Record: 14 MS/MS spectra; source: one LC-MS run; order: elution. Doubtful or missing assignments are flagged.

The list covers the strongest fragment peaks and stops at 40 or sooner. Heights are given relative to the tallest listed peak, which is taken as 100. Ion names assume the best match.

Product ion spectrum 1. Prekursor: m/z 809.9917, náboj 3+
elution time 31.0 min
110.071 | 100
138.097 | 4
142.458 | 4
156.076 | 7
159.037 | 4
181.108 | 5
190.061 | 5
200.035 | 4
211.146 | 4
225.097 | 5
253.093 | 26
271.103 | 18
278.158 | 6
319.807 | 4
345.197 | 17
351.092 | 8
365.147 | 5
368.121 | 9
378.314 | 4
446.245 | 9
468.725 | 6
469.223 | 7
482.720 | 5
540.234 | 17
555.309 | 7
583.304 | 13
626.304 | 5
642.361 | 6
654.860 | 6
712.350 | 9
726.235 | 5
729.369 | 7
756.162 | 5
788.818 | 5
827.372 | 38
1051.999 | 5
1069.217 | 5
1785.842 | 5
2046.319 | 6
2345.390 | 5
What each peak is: imm H at 110.071, y2-H2O at 253.093, y2 at 271.103, b1 at 345.197, y3-NH3 at 368.121, b2 at 446.245, b6++ at 482.720, b7++ at 540.234, a3 at 555.309, b3 at 583.304, b4 at 712.350, b5 at 827.372
Candidate peptides:
  [TMT6plex]-DTHEDHDTSTENTDESNHD, 90%

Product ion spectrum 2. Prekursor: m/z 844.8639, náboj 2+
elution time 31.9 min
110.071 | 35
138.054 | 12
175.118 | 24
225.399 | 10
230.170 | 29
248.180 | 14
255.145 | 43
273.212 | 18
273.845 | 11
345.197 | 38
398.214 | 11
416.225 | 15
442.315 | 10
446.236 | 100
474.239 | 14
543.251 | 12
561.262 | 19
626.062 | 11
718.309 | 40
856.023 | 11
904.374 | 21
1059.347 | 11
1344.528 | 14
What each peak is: imm H at 110.071, y1 at 175.118, cleaved tag at 230.170, y2-NH3 at 255.145, b1 at 345.197, y4 at 446.236, b2 at 474.239, y5-H2O at 543.251, y5 at 561.262, b4 at 718.309, b6 at 904.374, y12 at 1344.528
Candidate peptides:
  [TMT6plex]-N[Deamidated]EEDEGHSN[Deamidated]SSPR, 99%

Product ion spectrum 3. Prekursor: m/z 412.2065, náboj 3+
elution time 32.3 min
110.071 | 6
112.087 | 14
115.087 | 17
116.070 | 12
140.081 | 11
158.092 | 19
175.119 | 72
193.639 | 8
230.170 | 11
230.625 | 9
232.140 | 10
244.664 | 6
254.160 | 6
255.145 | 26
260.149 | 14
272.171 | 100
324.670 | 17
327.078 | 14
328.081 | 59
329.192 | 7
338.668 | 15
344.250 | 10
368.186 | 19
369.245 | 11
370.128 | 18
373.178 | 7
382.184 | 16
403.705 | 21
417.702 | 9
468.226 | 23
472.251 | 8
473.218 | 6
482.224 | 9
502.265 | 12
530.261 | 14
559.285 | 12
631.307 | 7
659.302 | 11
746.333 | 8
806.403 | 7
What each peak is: none made
Candidate peptides: unidentified

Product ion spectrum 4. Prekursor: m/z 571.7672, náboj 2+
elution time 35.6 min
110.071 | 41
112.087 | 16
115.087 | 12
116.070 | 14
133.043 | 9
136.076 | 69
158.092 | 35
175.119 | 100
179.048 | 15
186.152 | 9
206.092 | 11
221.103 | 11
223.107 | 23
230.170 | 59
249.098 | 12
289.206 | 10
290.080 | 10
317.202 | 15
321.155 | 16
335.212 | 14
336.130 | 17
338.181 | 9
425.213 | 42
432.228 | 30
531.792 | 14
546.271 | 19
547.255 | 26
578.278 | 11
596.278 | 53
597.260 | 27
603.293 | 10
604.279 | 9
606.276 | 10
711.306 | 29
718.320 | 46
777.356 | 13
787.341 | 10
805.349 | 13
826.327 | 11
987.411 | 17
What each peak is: imm R-NH3 at 112.087, imm Y at 136.076, y1-NH3 at 158.092, y1 at 175.119, cleaved tag at 230.170, a1 at 289.206, b1 at 317.202, y2-NH3 at 321.155, y2 at 338.181, y3 at 425.213, b2 at 432.228, b3 at 547.255, y5 at 596.278, b4 at 604.279, y6 at 711.306, b5 at 718.320, a6 at 777.356, b6-H2O at 787.341, b6 at 805.349, y7 at 826.327
Candidate peptides:
  [TMT6plex]-SN[Deamidated]DGNSYR, 90%
  [TMT6plex]-SNDGN[Deamidated]SYR, 5%
Same sequence; the site is what is uncertain.

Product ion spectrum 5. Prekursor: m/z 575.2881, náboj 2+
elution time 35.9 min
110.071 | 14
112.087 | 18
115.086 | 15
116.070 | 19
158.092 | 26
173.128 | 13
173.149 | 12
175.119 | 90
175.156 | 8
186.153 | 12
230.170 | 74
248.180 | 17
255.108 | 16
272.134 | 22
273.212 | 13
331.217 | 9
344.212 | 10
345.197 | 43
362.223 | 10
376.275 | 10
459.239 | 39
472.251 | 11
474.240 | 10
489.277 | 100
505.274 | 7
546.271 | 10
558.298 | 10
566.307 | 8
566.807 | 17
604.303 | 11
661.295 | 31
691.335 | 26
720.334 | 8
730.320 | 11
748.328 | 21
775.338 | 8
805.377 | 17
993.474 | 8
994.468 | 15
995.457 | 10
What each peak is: imm R-NH3 at 112.087, y1-NH3 at 158.092, y1 at 175.119, cleaved tag at 230.170, y2-NH3 at 272.134, b1 at 345.197, b2 at 459.239, y4-NH3 at 472.251, y4 at 489.277, b3 at 546.271, y5 at 604.303, b4 at 661.295, y6 at 691.335, a5 at 720.334, b5-H2O at 730.320, b5 at 748.328, y7 at 805.377
Candidate peptides:
  [TMT6plex]-N[Deamidated]NSN[Deamidated]SLNR, 95%
  [TMT6plex]-NN[Deamidated]SN[Deamidated]SLNR, 5%
Same sequence; the site is what is uncertain.

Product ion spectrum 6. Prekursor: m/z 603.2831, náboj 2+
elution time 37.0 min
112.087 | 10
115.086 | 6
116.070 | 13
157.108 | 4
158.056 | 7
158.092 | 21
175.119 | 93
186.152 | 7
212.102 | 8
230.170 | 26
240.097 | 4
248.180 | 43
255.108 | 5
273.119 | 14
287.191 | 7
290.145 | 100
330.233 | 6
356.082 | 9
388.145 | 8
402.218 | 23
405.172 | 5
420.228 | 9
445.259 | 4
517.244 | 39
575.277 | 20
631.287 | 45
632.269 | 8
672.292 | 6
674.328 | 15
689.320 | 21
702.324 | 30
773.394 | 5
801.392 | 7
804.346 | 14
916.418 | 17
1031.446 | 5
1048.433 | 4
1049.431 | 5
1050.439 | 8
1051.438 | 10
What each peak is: imm R-NH3 at 112.087, y1-H2O at 157.108, y1-NH3 at 158.092, y1 at 175.119, cleaved tag at 230.170, y2-NH3 at 273.119, b1 at 287.191, y2 at 290.145, y3-NH3 at 388.145, b2 at 402.218, y3 at 405.172, b3 at 517.244, y5 at 575.277, b4 at 631.287, y6-NH3 at 672.292, a5 at 674.328, y6 at 689.320, b5 at 702.324, a6 at 773.394, b6 at 801.392, y7 at 804.346, b7 at 916.418, b8 at 1031.446
Candidate peptides:
  [TMT6plex]-GDN[Deamidated]NAVDDR, 99%

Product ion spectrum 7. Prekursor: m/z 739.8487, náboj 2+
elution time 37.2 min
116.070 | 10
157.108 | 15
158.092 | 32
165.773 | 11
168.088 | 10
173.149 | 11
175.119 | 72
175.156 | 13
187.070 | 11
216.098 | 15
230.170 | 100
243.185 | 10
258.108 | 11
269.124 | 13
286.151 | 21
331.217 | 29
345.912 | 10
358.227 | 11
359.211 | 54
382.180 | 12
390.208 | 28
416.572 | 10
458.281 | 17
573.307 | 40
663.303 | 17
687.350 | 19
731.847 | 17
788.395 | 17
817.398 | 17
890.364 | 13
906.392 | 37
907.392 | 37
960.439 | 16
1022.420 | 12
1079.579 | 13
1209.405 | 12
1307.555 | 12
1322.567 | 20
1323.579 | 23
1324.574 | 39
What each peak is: y1-H2O at 157.108, y1-NH3 at 158.092, y1 at 175.119, GE internal at 187.070, SQ internal at 216.098, cleaved tag at 230.170, y2-NH3 at 286.151, a1 at 331.217, b1 at 359.211, y3 at 390.208, b2 at 458.281, b3 at 573.307, y6 at 663.303, b4 at 687.350, y8 at 906.392, y8 isotope at 907.392, b7 at 960.439
Candidate peptides:
  [TMT6plex]-EVN[Deamidated]NESGESQR, 99%

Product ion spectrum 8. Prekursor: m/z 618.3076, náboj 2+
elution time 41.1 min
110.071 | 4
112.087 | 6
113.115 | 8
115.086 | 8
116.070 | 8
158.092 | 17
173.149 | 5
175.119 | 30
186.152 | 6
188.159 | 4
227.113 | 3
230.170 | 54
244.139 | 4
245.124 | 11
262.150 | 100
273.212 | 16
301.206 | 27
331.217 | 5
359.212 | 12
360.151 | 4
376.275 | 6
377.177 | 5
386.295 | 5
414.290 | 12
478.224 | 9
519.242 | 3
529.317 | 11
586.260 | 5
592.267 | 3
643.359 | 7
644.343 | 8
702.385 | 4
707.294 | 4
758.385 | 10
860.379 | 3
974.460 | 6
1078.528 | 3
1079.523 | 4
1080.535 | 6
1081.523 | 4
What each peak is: imm R-NH3 at 112.087, y1-NH3 at 158.092, y1 at 175.119, cleaved tag at 230.170, y2-H2O at 244.139, y2-NH3 at 245.124, y2 at 262.150, a1 at 273.212, b1 at 301.206, y3-NH3 at 360.151, y3 at 377.177, a2 at 386.295, b2 at 414.290, y4 at 478.224, b3 at 529.317, y5 at 592.267, b4 at 644.343, y6 at 707.294, b5 at 758.385, b7 at 974.460
Candidate peptides:
  [TMT6plex]-AIN[Deamidated]DNTN[Deamidated]SR, 99%

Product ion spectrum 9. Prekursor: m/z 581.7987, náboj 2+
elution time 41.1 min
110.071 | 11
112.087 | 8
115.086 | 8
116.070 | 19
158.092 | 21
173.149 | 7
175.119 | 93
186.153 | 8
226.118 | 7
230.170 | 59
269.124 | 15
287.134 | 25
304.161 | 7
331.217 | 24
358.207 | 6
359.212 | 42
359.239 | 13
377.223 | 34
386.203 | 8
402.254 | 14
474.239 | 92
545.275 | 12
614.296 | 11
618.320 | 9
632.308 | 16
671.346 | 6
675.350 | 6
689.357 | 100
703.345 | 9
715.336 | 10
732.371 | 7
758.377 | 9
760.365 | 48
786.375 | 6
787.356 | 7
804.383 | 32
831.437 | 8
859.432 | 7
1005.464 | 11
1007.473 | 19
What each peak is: imm R-NH3 at 112.087, y1-NH3 at 158.092, y1 at 175.119, cleaved tag at 230.170, y2-NH3 at 287.134, y2 at 304.161, a1 at 331.217, b1 at 359.212, y3-NH3 at 386.203, b2 at 474.239, b3 at 545.275, b4-H2O at 614.296, y6 at 618.320, b4 at 632.308, y7-H2O at 671.346, a5 at 675.350, y7 at 689.357, b5 at 703.345, a6 at 732.371, b6 at 760.365, y8-H2O at 786.375, y8-NH3 at 787.356, y8 at 804.383, a7 at 831.437, b7 at 859.432
Candidate peptides:
  [TMT6plex]-EN[Deamidated]ASAGVER, 99%

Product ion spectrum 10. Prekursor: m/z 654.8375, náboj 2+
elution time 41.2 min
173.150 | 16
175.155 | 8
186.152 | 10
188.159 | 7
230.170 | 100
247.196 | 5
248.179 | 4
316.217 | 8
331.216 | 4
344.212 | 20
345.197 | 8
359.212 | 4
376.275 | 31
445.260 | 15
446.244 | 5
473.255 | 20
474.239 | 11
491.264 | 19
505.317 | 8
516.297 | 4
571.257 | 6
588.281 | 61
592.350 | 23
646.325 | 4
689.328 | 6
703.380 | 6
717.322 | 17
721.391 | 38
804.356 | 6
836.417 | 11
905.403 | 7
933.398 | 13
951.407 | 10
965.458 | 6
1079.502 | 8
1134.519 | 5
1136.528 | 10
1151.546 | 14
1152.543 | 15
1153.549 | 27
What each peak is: cleaved tag at 230.170, a1 at 316.217, b1 at 344.212, y1 at 376.275, a2 at 445.260, b2 at 473.255, y2 at 505.317, b3-NH3 at 571.257, b3 at 588.281, y3 at 592.350, precursor-NH3++ at 646.325, a4 at 689.328, y4-H2O at 703.380, b4 at 717.322, y4 at 721.391, b5 at 804.356, y5 at 836.417, a6 at 905.403, b6 at 933.398, y6 at 965.458
Candidate peptides:
  [TMT6plex]-NEN[Deamidated]ESEK[TMT6plex], 99%

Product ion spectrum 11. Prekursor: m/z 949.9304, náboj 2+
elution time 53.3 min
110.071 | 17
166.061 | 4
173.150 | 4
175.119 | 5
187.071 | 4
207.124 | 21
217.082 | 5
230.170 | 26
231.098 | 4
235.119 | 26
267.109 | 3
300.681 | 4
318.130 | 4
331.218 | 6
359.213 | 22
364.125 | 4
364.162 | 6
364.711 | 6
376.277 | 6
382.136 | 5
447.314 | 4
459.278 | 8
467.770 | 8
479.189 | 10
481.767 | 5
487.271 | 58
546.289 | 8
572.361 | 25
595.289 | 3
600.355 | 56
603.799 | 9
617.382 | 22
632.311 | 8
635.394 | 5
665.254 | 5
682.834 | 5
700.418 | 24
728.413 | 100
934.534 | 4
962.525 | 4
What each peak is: imm H at 110.071, GE internal at 187.071, PH-CO internal at 207.124, SE internal at 217.082, cleaved tag at 230.170, y2-H2O at 231.098, PH internal at 235.119, HE internal at 267.109, y3-H2O at 318.130, a1 at 331.218, b1 at 359.213, HEN[Deamidated]-H2O internal at 364.125, PHE internal at 364.162, HEN[Deamidated] internal at 382.136, a2 at 459.278, PHEN[Deamidated] internal at 479.189, b2 at 487.271, b7++ at 546.289, a3 at 572.361, b8-NH3++ at 595.289, b3 at 600.355, b8++ at 603.799, b9++ at 632.311, PHEN[Deamidated]GE internal at 665.254, a4 at 700.418, b4 at 728.413, a6 at 934.534, b6 at 962.525
Candidate peptides:
  [TMT6plex]-EQLQPHEN[Deamidated]GEGNSET, 98%

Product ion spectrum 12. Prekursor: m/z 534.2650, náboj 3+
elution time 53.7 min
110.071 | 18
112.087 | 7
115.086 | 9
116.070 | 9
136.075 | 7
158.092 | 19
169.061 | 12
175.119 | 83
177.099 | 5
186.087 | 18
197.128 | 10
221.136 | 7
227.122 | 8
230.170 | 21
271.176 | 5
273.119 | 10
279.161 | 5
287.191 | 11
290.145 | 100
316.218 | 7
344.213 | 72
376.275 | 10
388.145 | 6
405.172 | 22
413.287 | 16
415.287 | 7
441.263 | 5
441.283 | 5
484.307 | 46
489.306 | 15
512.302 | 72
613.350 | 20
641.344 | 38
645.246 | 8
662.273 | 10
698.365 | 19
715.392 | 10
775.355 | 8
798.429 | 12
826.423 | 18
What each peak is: imm R-NH3 at 112.087, y1-NH3 at 158.092, y1 at 175.119, GQ internal at 186.087, cleaved tag at 230.170, y2-NH3 at 273.119, b1 at 287.191, y2 at 290.145, a2 at 316.218, b2 at 344.213, y3-NH3 at 388.145, y3 at 405.172, b3 at 441.263, a4 at 484.307, b4 at 512.302, a5 at 613.350, b5 at 641.344, y5-NH3 at 645.246, y5 at 662.273, b6 at 698.365, y6 at 775.355, a7 at 798.429, b7 at 826.423
Candidate peptides:
  [TMT6plex]-GGPAEGQLQEN[Deamidated]DR, 99%

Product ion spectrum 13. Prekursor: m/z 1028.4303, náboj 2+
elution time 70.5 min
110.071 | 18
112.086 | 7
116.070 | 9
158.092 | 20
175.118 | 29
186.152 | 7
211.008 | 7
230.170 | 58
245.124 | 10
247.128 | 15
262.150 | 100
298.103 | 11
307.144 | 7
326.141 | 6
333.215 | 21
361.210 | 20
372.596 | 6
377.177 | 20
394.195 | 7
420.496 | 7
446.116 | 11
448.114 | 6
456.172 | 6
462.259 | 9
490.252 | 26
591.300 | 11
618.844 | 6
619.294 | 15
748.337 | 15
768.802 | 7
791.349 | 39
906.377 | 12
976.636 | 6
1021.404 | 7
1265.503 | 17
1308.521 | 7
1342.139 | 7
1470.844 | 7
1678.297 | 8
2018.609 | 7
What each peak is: imm R-NH3 at 112.086, y1-NH3 at 158.092, y1 at 175.118, cleaved tag at 230.170, y2-NH3 at 245.124, y2 at 262.150, a1 at 333.215, b1 at 361.210, y3 at 377.177, a2 at 462.259, b2 at 490.252, a3 at 591.300, b3 at 619.294, b4 at 748.337, y7 at 791.349, y8 at 906.377, y9 at 1021.404, b9 at 1265.503, y12 at 1308.521
Candidate peptides:
  [TMT6plex]-MEEEGTEDN[Deamidated]GLEDDSR, 99%

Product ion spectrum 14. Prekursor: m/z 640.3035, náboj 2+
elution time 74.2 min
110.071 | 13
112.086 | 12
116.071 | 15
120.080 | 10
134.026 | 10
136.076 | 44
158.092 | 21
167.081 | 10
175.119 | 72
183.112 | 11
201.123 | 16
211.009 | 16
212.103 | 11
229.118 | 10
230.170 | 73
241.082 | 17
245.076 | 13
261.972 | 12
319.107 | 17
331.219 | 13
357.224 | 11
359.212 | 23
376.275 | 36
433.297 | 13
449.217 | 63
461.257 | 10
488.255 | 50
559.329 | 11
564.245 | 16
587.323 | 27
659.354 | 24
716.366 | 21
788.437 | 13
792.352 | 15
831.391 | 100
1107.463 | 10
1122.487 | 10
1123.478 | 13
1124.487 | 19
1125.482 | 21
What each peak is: none made
Candidate peptides: not identified

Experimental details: The sample derives from Homo sapiens. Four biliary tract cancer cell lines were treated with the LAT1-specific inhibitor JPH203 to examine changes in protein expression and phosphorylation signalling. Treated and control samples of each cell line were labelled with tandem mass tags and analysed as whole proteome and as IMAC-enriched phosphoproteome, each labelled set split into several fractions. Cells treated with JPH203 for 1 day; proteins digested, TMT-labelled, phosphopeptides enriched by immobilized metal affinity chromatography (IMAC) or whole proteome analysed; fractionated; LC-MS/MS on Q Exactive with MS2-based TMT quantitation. Conditions of this sample: strain: KKU-055; material: biliary tract cancer cells; extract: whole proteome. Proteolysis was carried out with trypsin. What were the spectra measured on? Q Exactive.